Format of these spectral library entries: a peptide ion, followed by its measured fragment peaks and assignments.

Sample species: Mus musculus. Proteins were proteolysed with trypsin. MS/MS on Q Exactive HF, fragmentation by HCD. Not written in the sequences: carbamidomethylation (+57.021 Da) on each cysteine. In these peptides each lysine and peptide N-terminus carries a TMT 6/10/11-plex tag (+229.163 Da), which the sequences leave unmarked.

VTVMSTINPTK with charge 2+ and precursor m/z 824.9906
(136.076, 15)  (142.440, 11)
(159.409, 10)  (173.150, 46)
(175.119, 12)  (175.156, 16)
(176.160, 50)  (186.153, 36)
(188.160, 84)  (188.166, 12)
(201.123, 15)[int TV]  (229.167, 11)
(230.164, 23)  (230.170, 1000)[tag ion]
(230.177, 146)  (248.181, 76)
(284.161, 10)  (301.243, 236)[a1]
(301.251, 13)  (301.421, 45)
(301.432, 53)  (302.117, 14)
(302.136, 11)  (315.259, 52)
(323.909, 15)  (329.181, 20)[int TIN]
(329.238, 252)[b1]  (343.253, 74)
(351.865, 11)  (376.275, 297)[y1]
(386.260, 59)  (402.255, 59)
(402.291, 47)[a2]  (412.276, 49)[b2-H2O]
(416.250, 16)  (417.247, 21)
(418.550, 10)  (419.260, 21)
(428.343, 13)  (430.286, 306)[b2]
(456.152, 11)  (456.339, 22)
(476.779, 10)  (477.323, 58)[y2]
(484.223, 17)  (485.328, 22)
(497.742, 13)  (501.360, 104)[a3]
(511.344, 53)[b3-H2O]  (512.730, 45)
(515.754, 10)  (529.355, 283)[b3]
(530.741, 24)  (556.366, 22)[y3-H2O]
(572.733, 201)  (574.376, 489)[y3]
(596.481, 11)  (597.307, 17)
(603.405, 17)  (660.396, 155)[b4]
(671.392, 50)[y4-NH3]  (688.419, 179)[y4]
(703.468, 12)  (719.433, 12)[a5]
(725.204, 18)  (729.417, 37)[b5-H2O]
(747.428, 125)[b5]  (796.307, 10)
(801.504, 45)[y5]  (804.446, 16)
(820.479, 43)[a6]  (830.465, 164)[b6-H2O]
(848.476, 134)[b6]  (883.115, 11)
(902.549, 39)[y6]  (933.566, 13)[a7]
(943.550, 47)[b7-H2O]  (961.559, 41)[b7]
(989.581, 42)[y7]  (1075.602, 95)[b8]
(1120.625, 29)[y8]  (1320.743, 15)[y10]
Estimated confidence: confident, 99%

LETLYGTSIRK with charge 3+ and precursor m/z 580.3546
(120.081, 44)  (132.070, 17)
(133.086, 381)  (135.090, 49)
(136.076, 432)[imm Y]  (147.102, 127)
(157.134, 75)  (158.092, 51)
(159.134, 15)  (159.878, 13)
(161.141, 27)  (173.129, 27)
(173.150, 20)  (175.119, 84)
(176.160, 60)  (177.112, 29)
(185.128, 28)  (186.153, 49)
(187.144, 18)  (188.139, 16)
(188.160, 105)  (213.087, 64)
(213.903, 232)  (215.139, 24)
(221.092, 44)  (229.167, 16)
(230.170, 1000)[tag ion]  (230.176, 71)
(231.098, 21)  (243.134, 53)
(248.181, 314)  (248.187, 24)
(301.425, 86)  (313.244, 19)
(315.259, 142)[a1]  (323.909, 324)
(326.171, 57)[int ETL-H2O]  (340.197, 14)
(341.919, 26)  (343.254, 132)[b1]
(344.181, 26)[int ETL]  (350.194, 15)
(363.830, 17)  (364.832, 22)
(376.276, 284)[y1]  (401.270, 15)
(424.835, 43)  (444.302, 26)[a2]
(472.297, 201)[b2]  (485.360, 13)
(515.350, 132)[y2-NH3]  (516.276, 14)
(529.320, 17)  (532.377, 18)[y2]
(545.350, 26)[a3]  (555.334, 80)[b3-H2O]
(562.648, 13)  (573.344, 286)[b3]
(628.436, 85)[y3-NH3]  (634.383, 22)[y9++]
(642.401, 13)  (650.334, 15)
(658.435, 65)[a4]  (667.888, 14)
(668.422, 13)[b4-H2O]  (686.429, 254)[b4]
(689.898, 15)[y10-H2O++]  (691.397, 49)
(696.367, 29)  (698.904, 27)[y10++]
(715.465, 97)[y4-NH3]  (735.445, 14)
(755.442, 15)  (778.361, 13)
(790.967, 19)  (791.966, 65)
(816.513, 13)[y5-NH3]  (849.491, 76)[b5]
(873.536, 95)[y6-NH3]  (890.564, 81)[y6]
(906.513, 88)[b6]  (914.144, 13)
(1007.559, 18)[b7]  (1036.597, 77)[y7-NH3]
(1039.540, 18)  (1053.625, 93)[y7]
(1131.666, 13)  (1206.642, 16)
(1223.660, 50)  (1227.663, 15)
(1288.144, 17)  (1352.761, 14)
(1396.801, 14)[y10]  (1405.763, 15)
(1422.794, 82)  (1428.812, 20)
(1430.815, 23)  (1565.170, 15)
(1569.432, 13)  (1774.036, 14)
Estimated confidence: confident, 99%

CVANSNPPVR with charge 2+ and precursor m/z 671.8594
(136.076, 12)  (153.110, 16)
(155.082, 13)  (155.126, 17)
(156.121, 16)  (158.092, 59)[y1-NH3]
(169.134, 39)  (171.113, 13)
(173.150, 18)  (174.144, 13)
(175.119, 306)[y1]  (175.156, 18)
(176.160, 45)  (186.153, 67)
(188.160, 70)  (195.113, 16)
(197.129, 50)  (202.082, 18)
(214.155, 16)  (229.167, 17)
(230.164, 19)  (230.170, 1000)[tag ion]
(230.177, 70)  (247.197, 38)
(248.181, 193)  (248.187, 17)
(255.145, 19)  (287.191, 16)
(294.181, 43)[int PPV]  (299.135, 13)[int SNP]
(301.244, 41)  (301.429, 86)
(311.208, 61)  (312.191, 13)
(313.243, 19)  (328.255, 15)
(329.111, 24)  (329.193, 14)
(330.233, 17)  (331.253, 32)
(339.207, 14)  (344.213, 19)
(354.213, 89)[y3-NH3]  (358.229, 53)
(362.206, 130)[a1]  (371.240, 14)[y3]
(376.276, 44)  (380.195, 12)
(386.260, 16)  (390.201, 205)[b1]
(400.276, 19)  (408.260, 87)
(426.201, 81)  (433.766, 13)
(434.240, 19)  (437.077, 13)
(450.255, 17)  (450.283, 15)[y4-H2O]
(451.267, 244)[y4-NH3]  (461.275, 21)[a2]
(468.293, 207)[y4]  (486.324, 39)
(489.269, 114)[b2]  (502.196, 138)
(509.779, 42)  (513.287, 13)
(514.318, 14)  (528.176, 14)
(534.186, 55)  (560.307, 112)[b3]
(565.309, 41)[y5-NH3]  (582.336, 19)[y5]
(601.388, 19)  (607.821, 60)
(669.369, 14)[y6]  (674.351, 72)[b4]
(698.438, 23)  (699.443, 52)
(724.958, 15)  (733.387, 43)[a5]
(761.384, 91)[b5]  (783.410, 16)[y7]
(830.404, 22)  (844.436, 22)
(847.429, 58)[a6]  (854.448, 46)[y8]
(857.413, 18)[b6-H2O]  (858.406, 18)[b6-NH3]
(875.424, 158)[b6]  (886.446, 22)
(953.515, 53)[y9]  (1001.519, 24)
(1018.548, 79)  (1056.496, 13)
(1101.172, 13)  (1113.547, 14)
(1168.568, 12)  (1184.582, 66)
(1185.585, 134)  (1188.591, 110)
Estimated confidence: confident, 99%

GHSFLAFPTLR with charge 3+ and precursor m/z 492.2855
(120.079, 15)  (120.081, 1000)[imm F]
(155.082, 16)  (156.113, 36)
(157.133, 11)[int LA-CO]  (158.092, 79)[y1-NH3]
(168.152, 11)  (171.102, 24)
(171.113, 79)[int PT-CO]  (175.119, 274)[y1]
(179.093, 18)  (181.097, 94)[int PT-H2O]
(185.129, 12)[int LA]  (187.144, 54)
(191.118, 50)[int AF-CO]  (198.631, 166)
(199.108, 117)[int PT]  (201.112, 11)
(207.113, 96)[int SF-CO]  (212.629, 165)[b2++]
(215.128, 21)  (217.134, 17)[int FP-CO]
(219.113, 14)[int AF]  (228.171, 12)
(228.929, 13)  (229.144, 137)
(230.170, 135)[tag ion]  (233.142, 15)
(233.165, 20)[int FL-CO]  (235.108, 13)[int SF]
(242.147, 56)  (245.129, 35)[int FP]
(247.139, 144)[b3-H2O++]  (247.197, 12)
(248.181, 65)  (255.145, 21)
(256.145, 119)[b3++]  (259.197, 11)[a1]
(260.145, 11)  (261.160, 11)[int FL]
(271.176, 104)[y2-NH3]  (287.191, 97)[b1]
(288.203, 39)[y2]  (294.181, 50)[int PTL-H2O]
(301.424, 122)  (301.434, 19)
(306.676, 106)  (312.192, 39)[int PTL]
(315.682, 117)  (317.315, 11)
(320.674, 40)[b4-H2O++]  (329.219, 11)
(329.679, 46)[b4++]  (346.176, 18)[int FPT]
(372.224, 53)[y3-NH3]  (376.276, 17)
(389.251, 82)[y3]  (396.256, 157)[a2]
(414.801, 13)  (415.808, 15)
(424.250, 396)[b2]  (426.272, 20)
(430.816, 209)  (432.794, 12)
(432.811, 521)  (442.277, 21)
(448.827, 12)  (450.822, 88)
(451.266, 11)  (451.793, 11)
(452.249, 12)  (468.293, 60)[y4-H2O]
(469.277, 176)[y4-NH3]  (474.306, 47)
(481.272, 74)  (483.287, 82)[a3]
(486.285, 16)[parent-H2O+++]  (486.304, 382)[y4]
(511.283, 373)[b3]  (608.133, 12)
(612.345, 40)  (612.613, 11)
(616.344, 19)[y5-NH3]  (625.342, 11)
(630.356, 118)[a4]  (633.373, 127)[y5]
(640.342, 41)[b4-H2O]  (658.352, 150)[b4]
(704.409, 183)[y6]  (705.311, 13)
(724.170, 43)  (743.441, 15)[a5]
(770.794, 12)  (771.435, 39)[b5]
(774.720, 12)  (817.494, 96)[y7]
(945.596, 12)  (1023.849, 13)
(1188.756, 12)  (1388.694, 12)
Estimated confidence: confident, 99%